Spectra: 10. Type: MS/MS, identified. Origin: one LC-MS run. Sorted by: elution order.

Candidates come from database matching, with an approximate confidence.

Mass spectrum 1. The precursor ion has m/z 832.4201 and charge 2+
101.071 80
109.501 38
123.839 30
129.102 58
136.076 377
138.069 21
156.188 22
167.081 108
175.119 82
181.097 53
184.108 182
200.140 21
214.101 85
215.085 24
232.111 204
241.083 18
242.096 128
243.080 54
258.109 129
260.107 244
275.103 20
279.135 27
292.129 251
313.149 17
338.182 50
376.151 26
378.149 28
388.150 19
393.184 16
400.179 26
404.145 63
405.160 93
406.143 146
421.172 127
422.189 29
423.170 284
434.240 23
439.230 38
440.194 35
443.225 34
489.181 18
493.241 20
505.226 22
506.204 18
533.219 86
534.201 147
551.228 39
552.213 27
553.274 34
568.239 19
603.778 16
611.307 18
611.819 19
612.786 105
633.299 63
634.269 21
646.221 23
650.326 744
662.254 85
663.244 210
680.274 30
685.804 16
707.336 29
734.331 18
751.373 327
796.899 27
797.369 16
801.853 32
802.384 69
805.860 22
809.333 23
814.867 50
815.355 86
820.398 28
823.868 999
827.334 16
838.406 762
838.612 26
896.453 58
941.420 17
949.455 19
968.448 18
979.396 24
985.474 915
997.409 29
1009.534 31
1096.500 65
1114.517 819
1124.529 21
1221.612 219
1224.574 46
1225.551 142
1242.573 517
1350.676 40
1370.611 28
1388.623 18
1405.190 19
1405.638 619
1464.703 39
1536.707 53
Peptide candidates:
* AKNEPDISFVESATR (99%)
Modifications: none
Explained intensity: 30%
Bond coverage: 8 of 14
Organism: Cellulophaga lytica
Stretches of unproven order: P5-D6, S8-E11, S12-T14
Peak labels: 175.119 (y1), 200.140 (b2), 434.240 (y4), 443.225 (b4), 493.241 (b9-NH3(2+)), 611.307 (y11(2+)), 650.326 (b12-H2O(2+)), 751.373 (b7-NH3), 796.899 (y14(2+)), 838.406 (b8-NH3), 896.453 (y8), 985.474 (b9-NH3), 1009.534 (y9), 1221.612 (y11), 1350.676 (y12), 1464.703 (y13)
Likely co-fragmented peptide: QMYQEFSTPNTYR (2+, m/z 832.87): 260.107 (b2), 338.182 (y2), 423.170 (b3), 439.230 (y3), 551.228 (b4), 553.274 (y4), 680.274 (b5), 1114.517 (y9), 1242.573 (y10), 1405.638 (y11)

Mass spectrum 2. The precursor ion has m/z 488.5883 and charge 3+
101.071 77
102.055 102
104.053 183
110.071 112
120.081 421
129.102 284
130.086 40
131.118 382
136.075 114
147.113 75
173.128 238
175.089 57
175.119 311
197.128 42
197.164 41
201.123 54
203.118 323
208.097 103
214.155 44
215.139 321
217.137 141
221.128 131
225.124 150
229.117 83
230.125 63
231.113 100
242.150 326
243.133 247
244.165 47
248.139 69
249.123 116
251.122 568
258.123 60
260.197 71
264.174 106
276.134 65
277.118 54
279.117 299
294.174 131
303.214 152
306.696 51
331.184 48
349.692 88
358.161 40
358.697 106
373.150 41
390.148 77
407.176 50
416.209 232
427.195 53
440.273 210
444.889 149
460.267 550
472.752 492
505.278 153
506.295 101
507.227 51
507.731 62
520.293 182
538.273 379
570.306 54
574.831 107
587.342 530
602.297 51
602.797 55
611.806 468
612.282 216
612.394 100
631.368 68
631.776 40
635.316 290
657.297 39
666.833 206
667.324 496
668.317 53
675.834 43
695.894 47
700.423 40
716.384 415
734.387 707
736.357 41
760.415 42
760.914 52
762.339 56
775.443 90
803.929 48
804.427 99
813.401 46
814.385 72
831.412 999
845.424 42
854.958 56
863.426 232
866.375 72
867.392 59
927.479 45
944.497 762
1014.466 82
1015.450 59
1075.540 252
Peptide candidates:
* IQFMIDEFHKR (99%)
Modifications: none
Explained intensity: 56%
Bond coverage: 10 of 10
Organism: Cellulophaga lytica
Stretches of unproven order: none
Peak labels: 101.071 (Imm-Q), 102.055 (Imm-E), 104.053 (Imm-M), 110.071 (Imm-H), 120.081 (Imm-F), 175.119 (y1), 201.123 (int. ID-CO), 214.155 (a2), 225.124 (b2-NH3), 229.117 (int. ID), 242.150 (b2), 248.139 (int. QF-CO), 249.123 (int. EF-CO), 251.122 (int. FM-CO), 276.134 (int. QF), 277.118 (int. EF), 279.117 (int. FM), 294.174 (y4(2+)), 303.214 (y2), 349.692 (y5-H2O(2+)), 358.161 (int. IDE), 358.697 (y5(2+)), 407.176 (int. QFM), 416.209 (y6(2+)), 440.273 (y3), 472.752 (y7(2+)), 507.227 (int. FMID), 538.273 (y8(2+)), 587.342 (y4), 602.797 (y9-H2O(2+)), 611.806 (y9(2+)), 666.833 (y10-H2O(2+)), 667.324 (y10-NH3(2+)), 675.834 (y10(2+)), 716.384 (y5), 813.401 (y6-H2O), 814.385 (y6-NH3), 831.412 (y6), 944.497 (y7), 1075.540 (y8)
Likely co-fragmented peptide: LEVDTLMR (2+, m/z 488.76): 243.133 (b2), 520.293 (y4), 635.316 (y5), 734.387 (y6), 863.426 (y7)

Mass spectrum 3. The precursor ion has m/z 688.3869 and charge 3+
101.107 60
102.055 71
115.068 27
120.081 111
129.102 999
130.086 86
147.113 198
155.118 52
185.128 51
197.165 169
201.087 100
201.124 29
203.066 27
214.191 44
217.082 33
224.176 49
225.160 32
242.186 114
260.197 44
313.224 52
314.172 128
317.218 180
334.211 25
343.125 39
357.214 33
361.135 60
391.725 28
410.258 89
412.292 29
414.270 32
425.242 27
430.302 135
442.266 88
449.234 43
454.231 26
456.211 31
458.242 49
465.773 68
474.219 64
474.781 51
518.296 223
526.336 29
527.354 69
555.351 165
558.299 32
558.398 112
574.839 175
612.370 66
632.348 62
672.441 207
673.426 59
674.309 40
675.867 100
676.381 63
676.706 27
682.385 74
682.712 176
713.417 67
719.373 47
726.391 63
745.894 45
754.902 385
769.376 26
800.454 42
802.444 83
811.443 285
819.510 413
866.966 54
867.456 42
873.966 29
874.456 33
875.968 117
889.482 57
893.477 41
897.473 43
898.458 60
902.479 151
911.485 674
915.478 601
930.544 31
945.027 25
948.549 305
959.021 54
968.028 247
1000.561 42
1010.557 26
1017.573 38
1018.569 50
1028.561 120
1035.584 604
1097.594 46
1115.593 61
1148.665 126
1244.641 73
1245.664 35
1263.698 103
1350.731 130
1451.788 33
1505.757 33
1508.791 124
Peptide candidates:
* KIAEIGTSDLSEFNKLGLK (99%)
Modifications: none
Explained intensity: 91%
Bond coverage: 18 of 18
Organism: Cellulophaga lytica
Stretches of unproven order: none
Peak labels: 101.107 (a1), 102.055 (Imm-E), 120.081 (Imm-F), 129.102 (y1-H2O), 130.086 (y1-NH3), 147.113 (y1), 185.128 (int. IA), 201.087 (int. AE), 201.124 (int. LS), 203.066 (int. SD), 214.191 (a2), 217.082 (int. SE), 224.176 (b2-H2O), 225.160 (b2-NH3), 242.186 (b2), 260.197 (y2), 313.224 (b3), 314.172 (int. IAE), 317.218 (y3), 357.214 (b7(2+)), 361.135 (int. GTSD), 391.725 (b8-H2O(2+)), 410.258 (y7(2+)), 412.292 (y4-H2O), 414.270 (a4), 425.242 (b4-NH3), 430.302 (y4), 442.266 (b4), 449.234 (b9-H2O(2+)), 458.242 (b9(2+)), 465.773 (y8-H2O(2+)), 474.781 (y8(2+)), 518.296 (y9(2+)), 527.354 (a5), 555.351 (b5), 558.299 (b11(2+)), 558.398 (y5), 574.839 (y10(2+)), 612.370 (b6), 632.348 (y11(2+)), 672.441 (y6), 675.867 (y12(2+)), 682.385 (precursor-H2O(3+)), 682.712 (precursor-NH3(3+)), 713.417 (b7), 726.391 (y13(2+)), 745.894 (y14-H2O(2+)), 754.902 (y14(2+)), 800.454 (b8), 802.444 (y15-H2O(2+)), 811.443 (y15(2+)), 819.510 (y7), 866.966 (y16-H2O(2+)), 867.456 (y16-NH3(2+)), 873.966 (b16(2+)), 875.968 (y16(2+)), 893.477 (b17-H2O(2+)), 897.473 (b9-H2O), 898.458 (b9-NH3), 902.479 (b17(2+)), 911.485 (y17(2+)), 915.478 (b9), 930.544 (y8-H2O), 948.549 (y8), 959.021 (b18(2+)), 968.028 (y18(2+)), 1010.557 (b10-H2O), 1017.573 (y9-H2O), 1028.561 (b10), 1035.584 (y9), 1097.594 (b11-H2O), 1115.593 (b11), 1148.665 (y10), 1244.641 (b12), 1263.698 (y11), 1350.731 (y12), 1505.757 (b14), 1508.791 (y14)

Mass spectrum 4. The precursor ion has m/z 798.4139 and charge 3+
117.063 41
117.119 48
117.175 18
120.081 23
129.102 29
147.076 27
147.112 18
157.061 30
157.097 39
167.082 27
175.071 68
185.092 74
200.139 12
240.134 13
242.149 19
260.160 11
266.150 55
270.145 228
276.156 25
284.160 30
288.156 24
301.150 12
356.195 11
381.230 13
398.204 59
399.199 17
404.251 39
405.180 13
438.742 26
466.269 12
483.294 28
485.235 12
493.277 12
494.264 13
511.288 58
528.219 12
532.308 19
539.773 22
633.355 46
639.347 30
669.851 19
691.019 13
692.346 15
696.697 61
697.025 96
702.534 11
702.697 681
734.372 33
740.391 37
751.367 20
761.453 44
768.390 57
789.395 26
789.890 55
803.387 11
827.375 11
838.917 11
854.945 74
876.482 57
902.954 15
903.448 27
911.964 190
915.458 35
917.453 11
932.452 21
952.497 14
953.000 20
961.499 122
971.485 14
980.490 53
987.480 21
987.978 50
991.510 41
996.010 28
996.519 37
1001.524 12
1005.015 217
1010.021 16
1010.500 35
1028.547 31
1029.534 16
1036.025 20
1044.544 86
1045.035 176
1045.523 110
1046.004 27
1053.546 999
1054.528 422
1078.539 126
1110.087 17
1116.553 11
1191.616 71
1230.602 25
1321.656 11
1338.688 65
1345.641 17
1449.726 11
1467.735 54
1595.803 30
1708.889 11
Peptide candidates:
* SSIPSVNLQEFLSDDKTQKEK (99%)
Modifications: none
Explained intensity: 75%
Bond coverage: 19 of 20
Organism: Cellulophaga lytica
Stretches of unproven order: none
Peak labels: 120.081 (Imm-F), 129.102 (y1-H2O), 147.076 (a2), 147.112 (y1), 157.061 (b2-H2O), 157.097 (int. PS-CO), 167.082 (int. PS-H2O), 175.071 (b2), 185.092 (int. PS), 242.149 (int. LQ), 260.160 (a3), 266.150 (int. PSV-H2O), 270.145 (b3-H2O), 276.156 (y2), 284.160 (int. PSV), 288.156 (b3), 301.150 (int. SVN), 356.195 (int. NLQ), 381.230 (y6(2+)), 398.204 (int. PSVN), 404.251 (y3), 405.180 (int. QEF), 438.742 (y7(2+)), 485.235 (int. NLQE), 511.288 (int. PSVNL), 532.308 (y4), 539.773 (y9(2+)), 633.355 (y5), 639.347 (int. PSVNLQ), 669.851 (y11(2+)), 702.697 (y18(3+)), 734.372 (y12(2+)), 740.391 (y19(3+)), 761.453 (y6), 789.395 (y13-H2O(2+)), 789.890 (y13-NH3(2+)), 854.945 (y14(2+)), 876.482 (y7), 902.954 (y15-H2O(2+)), 903.448 (y15-NH3(2+)), 911.964 (y15(2+)), 952.497 (y16-H2O(2+)), 953.000 (y16-H2O(2+) M+1), 961.499 (y16(2+)), 991.510 (y8), 996.010 (y17-H2O(2+)), 996.519 (y17-H2O(2+) M+1), 1005.015 (y17(2+)), 1044.544 (y18-H2O(2+)), 1045.035 (y18-NH3(2+)), 1053.546 (y18(2+)), 1078.539 (y9), 1110.087 (y19(2+)), 1191.616 (y10), 1321.656 (y11-NH3), 1338.688 (y11), 1449.726 (y12-H2O), 1467.735 (y12), 1595.803 (y13), 1708.889 (y14)

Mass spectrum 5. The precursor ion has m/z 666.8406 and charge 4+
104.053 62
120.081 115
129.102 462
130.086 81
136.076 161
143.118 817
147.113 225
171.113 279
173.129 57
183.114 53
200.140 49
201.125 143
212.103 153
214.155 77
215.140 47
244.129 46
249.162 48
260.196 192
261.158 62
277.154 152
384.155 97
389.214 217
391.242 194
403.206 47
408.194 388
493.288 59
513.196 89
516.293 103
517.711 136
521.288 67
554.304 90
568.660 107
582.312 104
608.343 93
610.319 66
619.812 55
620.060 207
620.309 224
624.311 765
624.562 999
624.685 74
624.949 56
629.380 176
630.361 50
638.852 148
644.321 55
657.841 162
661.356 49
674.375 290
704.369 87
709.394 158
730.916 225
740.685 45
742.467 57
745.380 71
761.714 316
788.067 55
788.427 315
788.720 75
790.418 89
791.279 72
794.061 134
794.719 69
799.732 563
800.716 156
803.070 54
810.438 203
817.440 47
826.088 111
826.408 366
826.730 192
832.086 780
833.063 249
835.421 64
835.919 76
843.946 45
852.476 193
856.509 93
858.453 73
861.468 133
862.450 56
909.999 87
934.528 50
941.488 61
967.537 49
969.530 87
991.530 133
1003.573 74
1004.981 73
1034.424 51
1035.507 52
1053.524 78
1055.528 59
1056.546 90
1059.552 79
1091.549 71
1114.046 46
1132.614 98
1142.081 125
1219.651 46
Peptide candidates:
* AVPNGDEYDKDIALGIRYAVDNGAK (99%)
Modifications: none
Explained intensity: 53%
Bond coverage: 14 of 24
Organism: Cellulophaga lytica
Stretches of unproven order: A1-V2, G5-D6, G15-D21, N22-A24
Peak labels: 129.102 (y1-H2O), 130.086 (y1-NH3), 136.076 (Imm-Y), 143.118 (a2), 147.113 (y1), 171.113 (b2), 200.140 (y2-H2O), 201.125 (y2-NH3), 384.155 (int. PNGD), 389.214 (y4), 513.196 (int. PNGDE), 568.660 (y16(3+)), 582.312 (y11(2+)), 624.311 (y23(4+)), 624.562 (y23(4+) M+1), 638.852 (y12(2+)), 661.356 (y18(3+)), 674.375 (y13(2+)), 704.369 (y19(3+)), 730.916 (y14(2+)), 761.714 (y21(3+)), 788.427 (y15(2+)), 799.732 (y22(3+)), 832.086 (y23(3+)), 843.946 (y16-NH3(2+)), 852.476 (y16(2+)), 909.999 (y17(2+)), 991.530 (y18(2+)), 1142.081 (y21(2+))
Likely co-fragmented peptide: VKDETATLSNMTTSLFGGK (3+, m/z 667.34): 261.158 (y3), 608.343 (y6), 709.394 (y7), 810.438 (y8), 1055.528 (y10)

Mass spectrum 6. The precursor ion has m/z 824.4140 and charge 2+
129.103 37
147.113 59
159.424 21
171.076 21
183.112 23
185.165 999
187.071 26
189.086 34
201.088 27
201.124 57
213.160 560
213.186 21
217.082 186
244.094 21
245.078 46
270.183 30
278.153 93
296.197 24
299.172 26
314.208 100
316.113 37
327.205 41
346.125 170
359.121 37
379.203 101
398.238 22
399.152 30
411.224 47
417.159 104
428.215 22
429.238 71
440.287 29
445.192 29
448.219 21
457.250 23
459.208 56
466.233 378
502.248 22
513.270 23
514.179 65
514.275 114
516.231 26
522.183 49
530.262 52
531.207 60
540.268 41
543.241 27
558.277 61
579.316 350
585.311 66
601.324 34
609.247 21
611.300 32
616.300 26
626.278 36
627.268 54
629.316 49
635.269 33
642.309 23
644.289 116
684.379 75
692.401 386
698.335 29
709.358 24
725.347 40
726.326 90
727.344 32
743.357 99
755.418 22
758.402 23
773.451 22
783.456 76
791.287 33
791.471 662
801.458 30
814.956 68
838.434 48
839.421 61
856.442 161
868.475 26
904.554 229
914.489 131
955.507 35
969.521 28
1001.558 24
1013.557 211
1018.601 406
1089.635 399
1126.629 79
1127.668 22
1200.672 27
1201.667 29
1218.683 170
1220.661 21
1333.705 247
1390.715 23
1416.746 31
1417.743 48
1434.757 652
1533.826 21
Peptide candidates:
* DAGDYIVMVVAGPNAR (90%)
Modifications: none
Explained intensity: 9%
Bond coverage: 11 of 15
Organism: Cellulophaga lytica
Stretches of unproven order: D1-A2, P13-R16
Peak labels: 187.071 (b2), 244.094 (b3), 359.121 (b4), 457.250 (y4), 514.275 (y5), 522.183 (b5), 585.311 (y6), 635.269 (b6), 684.379 (y7), 783.456 (y8), 914.489 (y9), 1013.557 (y10)
Likely co-fragmented peptide: LVTDEANIVILSTMK (2+, m/z 823.96): 147.113 (y1), 213.160 (b2), 278.153 (y2), 314.208 (b3), 379.203 (y3), 429.238 (b4), 466.233 (y4), 558.277 (b5), 579.316 (y5), 629.316 (b6), 692.401 (y6), 743.357 (b7), 791.471 (y7), 856.442 (b8), 904.554 (y8), 955.507 (b9), 1018.601 (y9), 1089.635 (y10), 1218.683 (y11), 1333.705 (y12), 1434.757 (y13), 1533.826 (y14)

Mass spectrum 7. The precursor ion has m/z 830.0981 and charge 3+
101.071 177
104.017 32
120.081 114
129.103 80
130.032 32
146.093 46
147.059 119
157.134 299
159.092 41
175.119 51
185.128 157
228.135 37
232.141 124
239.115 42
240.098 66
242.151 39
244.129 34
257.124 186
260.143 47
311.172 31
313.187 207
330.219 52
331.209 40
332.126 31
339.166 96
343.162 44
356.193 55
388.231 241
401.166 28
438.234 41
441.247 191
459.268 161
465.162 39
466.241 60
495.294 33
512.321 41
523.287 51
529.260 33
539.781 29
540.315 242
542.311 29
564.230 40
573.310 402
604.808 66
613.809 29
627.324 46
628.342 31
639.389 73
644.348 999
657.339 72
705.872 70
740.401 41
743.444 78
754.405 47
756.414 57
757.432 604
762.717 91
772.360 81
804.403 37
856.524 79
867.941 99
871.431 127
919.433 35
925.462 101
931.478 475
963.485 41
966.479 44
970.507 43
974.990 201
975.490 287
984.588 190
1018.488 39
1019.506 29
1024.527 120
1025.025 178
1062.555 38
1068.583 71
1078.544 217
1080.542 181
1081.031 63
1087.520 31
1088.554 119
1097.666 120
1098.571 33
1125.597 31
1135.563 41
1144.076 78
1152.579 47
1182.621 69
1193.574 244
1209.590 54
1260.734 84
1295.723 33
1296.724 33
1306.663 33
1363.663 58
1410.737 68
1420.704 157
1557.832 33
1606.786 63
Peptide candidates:
* AIQQVVDKWGGLDFC[+71.0371]IANAGVGR (90%)
Organism: Cellulophaga lytica
Peak labels: 101.071 (Imm-Q), 120.081 (Imm-F), 157.134 (a2), 159.092 (Imm-W), 175.119 (y1), 185.128 (b2), 228.135 (int. QV), 232.141 (y2), 242.151 (int. IQ), 244.129 (int. DK), 257.124 (int. QQ), 313.187 (b3), 331.209 (y3), 343.162 (int. GGLD), 356.193 (int. QQV), 388.231 (y4), 441.247 (b4), 459.268 (y5), 466.241 (y9(2+)), 512.321 (a5), 523.287 (b5-NH3), 539.781 (y10(2+)), 540.315 (b5), 573.310 (y6), 627.324 (y7-NH3), 639.389 (b6), 644.348 (y7), 705.872 (b13(2+)), 740.401 (y8-NH3), 754.405 (b7), 757.432 (y8), 867.941 (y16(2+)), 925.462 (y17(2+)), 931.478 (y9), 966.479 (y18-NH3(2+)), 974.990 (y18(2+)), 975.490 (y18(2+) M+1), 1024.527 (y19(2+)), 1025.025 (y19(2+) M+1), 1068.583 (b9), 1078.544 (y10), 1088.554 (y20(2+)), 1125.597 (b10), 1144.076 (y21-NH3(2+)), 1152.579 (y21(2+)), 1182.621 (b11), 1193.574 (y11), 1295.723 (b12), 1296.724 (b12 M+1), 1306.663 (y12), 1410.737 (b13), 1420.704 (y14), 1606.786 (y15)

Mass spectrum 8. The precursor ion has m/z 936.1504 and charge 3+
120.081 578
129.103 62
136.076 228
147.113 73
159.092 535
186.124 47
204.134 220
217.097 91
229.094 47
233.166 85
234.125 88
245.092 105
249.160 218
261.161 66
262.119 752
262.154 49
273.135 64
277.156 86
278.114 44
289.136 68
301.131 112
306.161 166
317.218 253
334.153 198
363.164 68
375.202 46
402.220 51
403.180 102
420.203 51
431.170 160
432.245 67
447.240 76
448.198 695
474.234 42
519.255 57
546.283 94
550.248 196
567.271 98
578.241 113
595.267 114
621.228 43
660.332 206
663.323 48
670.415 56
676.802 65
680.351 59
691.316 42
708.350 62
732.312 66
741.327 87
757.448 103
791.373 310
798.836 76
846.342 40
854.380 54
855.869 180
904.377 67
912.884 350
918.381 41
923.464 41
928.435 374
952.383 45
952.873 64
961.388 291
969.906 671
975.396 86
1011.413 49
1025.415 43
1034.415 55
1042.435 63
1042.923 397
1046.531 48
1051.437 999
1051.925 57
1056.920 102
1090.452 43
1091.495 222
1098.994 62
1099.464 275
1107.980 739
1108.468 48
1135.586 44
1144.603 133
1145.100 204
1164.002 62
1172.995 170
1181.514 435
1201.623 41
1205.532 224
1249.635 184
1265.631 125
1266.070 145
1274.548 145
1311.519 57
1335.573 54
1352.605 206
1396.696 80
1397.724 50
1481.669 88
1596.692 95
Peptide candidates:
* YLGANPVFVDSEKDTWNISPALLEK (90%)
Modifications: none
Explained intensity: 17%
Bond coverage: 8 of 24
Organism: Cellulophaga lytica
Stretches of unproven order: Y1-L2, G3-A4, P6-V7, F8-V9, D10-I18, P20-E24
Peak labels: 120.081 (Imm-F), 129.103 (y1-H2O), 136.076 (Imm-Y), 147.113 (y1), 159.092 (Imm-W), 249.160 (a2), 277.156 (b2), 519.255 (b5), 670.415 (y6), 757.448 (y7), 923.464 (y16(2+)), 1046.531 (y18(2+)), 1135.586 (y20-H2O(2+)), 1144.603 (y20(2+)), 1145.100 (y20(2+) M+1), 1201.623 (y21(2+)), 1265.631 (y23(2+))
Likely co-fragmented peptide: FNWFLYNNNDEFNYHMNNDLGK (3+, m/z 937.08): 204.134 (y2), 262.119 (b2), 317.218 (y3), 432.245 (y4), 448.198 (b3), 595.267 (b4), 660.332 (y6), 708.350 (b5), 791.373 (y7), 928.435 (y8), 1091.495 (y9), 1205.532 (y10), 1352.605 (y11)

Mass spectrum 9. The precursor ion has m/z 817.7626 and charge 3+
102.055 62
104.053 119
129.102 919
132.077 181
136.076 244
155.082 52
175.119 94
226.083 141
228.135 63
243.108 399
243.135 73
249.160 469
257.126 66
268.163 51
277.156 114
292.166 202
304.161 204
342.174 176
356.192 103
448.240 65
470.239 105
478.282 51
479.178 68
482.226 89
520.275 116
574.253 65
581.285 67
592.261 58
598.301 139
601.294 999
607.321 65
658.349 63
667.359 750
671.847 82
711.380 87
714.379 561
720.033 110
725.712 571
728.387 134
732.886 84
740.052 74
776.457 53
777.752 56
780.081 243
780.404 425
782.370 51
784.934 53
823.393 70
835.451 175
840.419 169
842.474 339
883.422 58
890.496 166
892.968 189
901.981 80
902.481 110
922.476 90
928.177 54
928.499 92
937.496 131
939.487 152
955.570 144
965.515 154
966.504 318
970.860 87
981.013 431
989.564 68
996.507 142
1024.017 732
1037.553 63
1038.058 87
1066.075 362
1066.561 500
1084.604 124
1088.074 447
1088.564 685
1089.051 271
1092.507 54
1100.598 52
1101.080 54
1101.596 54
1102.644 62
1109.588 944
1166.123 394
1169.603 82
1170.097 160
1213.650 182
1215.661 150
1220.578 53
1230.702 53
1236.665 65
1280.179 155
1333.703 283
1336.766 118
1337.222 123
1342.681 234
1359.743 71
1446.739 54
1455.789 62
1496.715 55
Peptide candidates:
* IYKDFDTLIEEELKLPAEER (99%)
Modifications: none
Explained intensity: 46%
Bond coverage: 17 of 19
Organism: Cellulophaga lytica
Stretches of unproven order: P16-E18
Peak labels: 102.055 (Imm-E), 136.076 (Imm-Y), 175.119 (y1), 243.135 (int. IE), 249.160 (a2), 277.156 (b2), 292.166 (int. YK), 304.161 (y2), 478.282 (y8(2+)), 479.178 (int. DFDT), 520.275 (b4), 601.294 (y5), 607.321 (y10(2+)), 671.847 (y11(2+)), 714.379 (y6), 725.712 (y18(3+)), 728.387 (y12(2+)), 782.370 (b6), 784.934 (y13(2+)), 835.451 (y14(2+)), 842.474 (y7), 883.422 (b7), 892.968 (y15(2+)), 955.570 (y8), 965.515 (b16-H2O(2+)), 966.504 (y16(2+)), 996.507 (b8), 1024.017 (y17(2+)), 1084.604 (y9), 1088.074 (y18(2+)), 1109.588 (b9), 1169.603 (y19(2+)), 1170.097 (y19(2+) M+1), 1213.650 (y10), 1342.681 (y11), 1455.789 (y12), 1496.715 (b12)
Likely co-fragmented peptide: NQVQQLEVISGLSADEAKEQLVNSLKETAK (4+, m/z 818.19): 243.108 (b2), 448.240 (y4), 470.239 (b4), 711.380 (b6), 776.457 (y7), 840.419 (b7), 890.496 (y8), 939.487 (b8), 989.564 (y9), 1102.644 (y10), 1230.702 (y11), 1359.743 (y12)

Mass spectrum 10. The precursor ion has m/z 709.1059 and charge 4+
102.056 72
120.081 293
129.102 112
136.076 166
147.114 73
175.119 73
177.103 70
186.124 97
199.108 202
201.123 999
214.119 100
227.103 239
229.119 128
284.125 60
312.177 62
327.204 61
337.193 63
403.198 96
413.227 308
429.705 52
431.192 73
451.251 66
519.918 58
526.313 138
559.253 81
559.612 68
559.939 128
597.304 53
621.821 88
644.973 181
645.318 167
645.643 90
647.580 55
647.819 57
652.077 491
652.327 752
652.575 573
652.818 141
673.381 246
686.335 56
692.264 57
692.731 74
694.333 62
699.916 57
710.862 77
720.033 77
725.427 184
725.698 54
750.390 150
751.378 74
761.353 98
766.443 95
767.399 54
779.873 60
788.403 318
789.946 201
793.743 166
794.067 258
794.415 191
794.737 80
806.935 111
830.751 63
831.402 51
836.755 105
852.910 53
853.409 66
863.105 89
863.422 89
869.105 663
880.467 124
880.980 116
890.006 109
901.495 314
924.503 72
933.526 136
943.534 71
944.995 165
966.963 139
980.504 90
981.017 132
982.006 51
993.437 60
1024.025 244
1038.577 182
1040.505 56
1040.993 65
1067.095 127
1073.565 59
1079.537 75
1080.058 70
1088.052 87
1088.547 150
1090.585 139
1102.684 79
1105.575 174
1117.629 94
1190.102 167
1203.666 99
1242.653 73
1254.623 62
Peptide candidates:
* DLPEGFQSAEFLKEHGFLDFITHR (99%)
Modifications: none
Explained intensity: 61%
Bond coverage: 20 of 23
Organism: Cellulophaga lytica
Stretches of unproven order: D1-L2, G5-F6, G16-F17
Peak labels: 102.056 (Imm-E), 120.081 (Imm-F), 175.119 (y1), 199.108 (int. PE-CO), 201.123 (a2), 227.103 (int. PE), 229.119 (b2), 284.125 (int. PEG), 312.177 (y2), 337.193 (y5(2+)), 413.227 (y3), 431.192 (int. PEGF), 451.251 (y7(2+)), 526.313 (y4), 559.253 (int. PEGFQ), 621.821 (y10(2+)), 644.973 (b17(3+)), 652.077 (y22(4+)), 652.327 (y22(4+) M+1), 652.575 (y22(4+) M+2), 673.381 (y5), 686.335 (y11(2+)), 725.698 (y18(3+)), 750.390 (y12(2+)), 788.403 (y6), 793.743 (y20(3+)), 806.935 (y13(2+)), 836.755 (y21(3+)), 869.105 (y22(3+)), 880.467 (y14(2+)), 901.495 (y7), 944.995 (y15(2+)), 966.963 (b17(2+)), 980.504 (y16(2+)), 1024.025 (y17(2+)), 1079.537 (y18-NH3(2+)), 1088.052 (y18(2+)), 1088.547 (y9-NH3), 1105.575 (y9), 1190.102 (y20(2+)), 1242.653 (y10), 1254.623 (y21(2+))

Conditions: Organisms in this study: Cellulophaga lytica and Pseudosulfitobacter pseudonitzschiae. The digest was prepared with trypsin. Peptides were fragmented with HCD and the spectra were recorded on Orbitrap Exploris 480.